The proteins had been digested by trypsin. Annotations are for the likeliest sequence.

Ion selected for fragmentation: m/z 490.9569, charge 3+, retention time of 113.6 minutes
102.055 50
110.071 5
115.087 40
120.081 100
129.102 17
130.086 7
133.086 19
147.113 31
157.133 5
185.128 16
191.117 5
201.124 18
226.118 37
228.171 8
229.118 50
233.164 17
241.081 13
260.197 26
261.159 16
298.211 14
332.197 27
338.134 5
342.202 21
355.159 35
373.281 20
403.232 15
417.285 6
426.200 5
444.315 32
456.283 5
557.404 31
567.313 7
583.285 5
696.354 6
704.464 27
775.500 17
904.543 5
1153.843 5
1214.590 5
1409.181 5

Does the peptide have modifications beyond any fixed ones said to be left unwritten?
No, none to report.

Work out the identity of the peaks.
y1 +K 147.11
y2 +L 260.20
y3 +I 373.28
y4 +A 444.32
y5 +L 557.40
y6 +F 704.46
y7 +A 775.50
y8 +E 904.54
b2 +VE 229.12
b3 +L 342.20
b5 +PQ 567.31
b6 +E 696.35
y1-H2O 129.10
y1-NH3 130.09
a2 201.12
internal-LA-CO 157.13
internal-LA 185.13
internal-PQ 226.12
internal-FL-CO 233.16
internal-FL 261.16
internal-LAI 298.21
internal-AFL 332.20
internal-PQE 355.16
internal-AFLA 403.23
internal-PQEA 426.20
imm E 102.06
imm F 120.08

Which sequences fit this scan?
VELPQEAFLAILK
Match confidence: high, 99%
Lower-ranked matches: nothing close

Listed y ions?
y1, y2, y3, y4, y5, y6, y7 and y8.

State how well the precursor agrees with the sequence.
Against the calculated m/z of 490.9571, the error is -0.3 ppm.

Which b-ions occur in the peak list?
b2, b3, b5 and b6.

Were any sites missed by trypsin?
Count: 0.